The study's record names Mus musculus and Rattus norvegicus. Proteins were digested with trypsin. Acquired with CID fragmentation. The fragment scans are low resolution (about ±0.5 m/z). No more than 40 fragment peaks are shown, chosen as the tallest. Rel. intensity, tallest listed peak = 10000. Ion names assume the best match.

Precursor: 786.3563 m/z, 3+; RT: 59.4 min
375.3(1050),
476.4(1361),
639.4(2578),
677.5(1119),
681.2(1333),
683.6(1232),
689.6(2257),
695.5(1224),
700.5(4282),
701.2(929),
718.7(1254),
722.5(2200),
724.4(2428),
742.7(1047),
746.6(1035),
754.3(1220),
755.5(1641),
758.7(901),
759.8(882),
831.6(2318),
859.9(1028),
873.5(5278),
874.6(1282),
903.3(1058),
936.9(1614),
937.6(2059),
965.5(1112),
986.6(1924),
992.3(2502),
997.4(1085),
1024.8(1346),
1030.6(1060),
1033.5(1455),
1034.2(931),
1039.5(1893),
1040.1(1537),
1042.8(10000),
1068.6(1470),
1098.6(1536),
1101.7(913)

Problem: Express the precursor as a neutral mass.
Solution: With 1.00728 as the proton mass, (m/z − 1.00728) × 3 = 2356.047 Da.

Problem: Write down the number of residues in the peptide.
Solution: 24 residues in total.

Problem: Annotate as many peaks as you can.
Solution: 375.3 is y3 | 476.4 is y4 | 873.5 is y7 | 986.6 is y8 | 1101.7 is y9 | 681.2 is y12^2 | 754.3 is y13^2 | 831.6 is y15^2 | 936.9 is y18^2 | 965.5 is y19^2 | 1042.8 is y21^2 | 1068.6 is b13 | 992.3 is b21^2 | 677.5 is b16-H2O^2 | 639.4 is y5 or b8 | 859.9 is b19^2 or y16^2 | 874.6 is y7 iso1

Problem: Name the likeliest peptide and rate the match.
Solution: DASPGGPGGPGFASTDISM(ox)YTLSR
Conf.: 0.99

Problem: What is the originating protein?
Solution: Voltage-dependent calcium channel gamma-8 subunit (Cacng8, Q8VHW2, Mus musculus), residues 288 to 311; the same sequence is also encoded elsewhere (other genes: 1).

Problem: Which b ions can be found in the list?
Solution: b13 and b21.

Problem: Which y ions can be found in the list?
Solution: y3, y4, y7, y8, y9, y12, y13, y15, y18, y19 and y21.